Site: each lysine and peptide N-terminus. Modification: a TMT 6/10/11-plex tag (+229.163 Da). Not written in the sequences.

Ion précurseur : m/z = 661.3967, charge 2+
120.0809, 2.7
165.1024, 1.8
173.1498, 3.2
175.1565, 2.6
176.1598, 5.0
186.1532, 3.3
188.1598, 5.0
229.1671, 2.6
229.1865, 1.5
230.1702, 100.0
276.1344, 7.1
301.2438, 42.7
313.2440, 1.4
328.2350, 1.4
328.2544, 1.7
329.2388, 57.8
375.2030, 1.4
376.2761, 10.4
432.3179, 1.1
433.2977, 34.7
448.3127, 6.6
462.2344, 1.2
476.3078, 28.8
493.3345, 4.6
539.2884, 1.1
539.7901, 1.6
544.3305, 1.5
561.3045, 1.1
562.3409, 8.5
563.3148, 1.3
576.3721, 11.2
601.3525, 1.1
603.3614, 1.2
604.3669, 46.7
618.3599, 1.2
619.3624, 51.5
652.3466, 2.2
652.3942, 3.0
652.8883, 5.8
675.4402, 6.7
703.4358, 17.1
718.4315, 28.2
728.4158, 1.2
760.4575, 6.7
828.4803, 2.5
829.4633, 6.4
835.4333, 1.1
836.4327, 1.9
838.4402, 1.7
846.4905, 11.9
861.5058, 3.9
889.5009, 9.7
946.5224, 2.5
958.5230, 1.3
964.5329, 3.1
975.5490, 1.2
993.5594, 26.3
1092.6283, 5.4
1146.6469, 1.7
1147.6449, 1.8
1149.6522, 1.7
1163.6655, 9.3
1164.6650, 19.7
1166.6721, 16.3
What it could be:
1) VFQVGEGK (0.99)
Theoretical neutral mass: 1320.7807 Da
Intensity explained: 83%
Protein: Short stop, isoform H (shot, A1Z9J3)
Protein's organism: Drosophila melanogaster
Observed mass: 1320.779 Da
Order not shown by the fragments: none
Fragment ions: 120.0809: F immonium | 230.1702: tag ion | 276.1344: int(FQ) | 301.2438: a1 | 329.2388: b1 | 375.2030: int(FQV) | 376.2761: y1 | 433.2977: y2 | 448.3127: a2 | 476.3078: b2 | 544.3305: y3-H2O | 562.3409: y3 | 576.3721: a3 | 601.3525: y4-H2O | 604.3669: b3 | 619.3624: y4 | 652.3942: p-H2O++ | 652.8883: p-NH3++ | 675.4402: a4 | 703.4358: b4 | 718.4315: y5 | 760.4575: b5 | 828.4803: y6-H2O | 829.4633: y6-NH3 | 846.4905: y6 | 861.5058: a6 | 889.5009: b6 | 946.5224: b7 | 975.5490: y7-H2O | 993.5594: y7

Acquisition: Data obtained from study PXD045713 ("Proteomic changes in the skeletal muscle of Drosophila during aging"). The sample originates from Drosophila melanogaster. Recorded for this sample: run type: fraction series; strain: w1118; material: thorax (skeletal muscle), male; mixed conditions: age 1 week and 8 weeks; fraction: 1. Digested with trypsin. Fragment spectra were generated by HCD and measured on Orbitrap Fusion.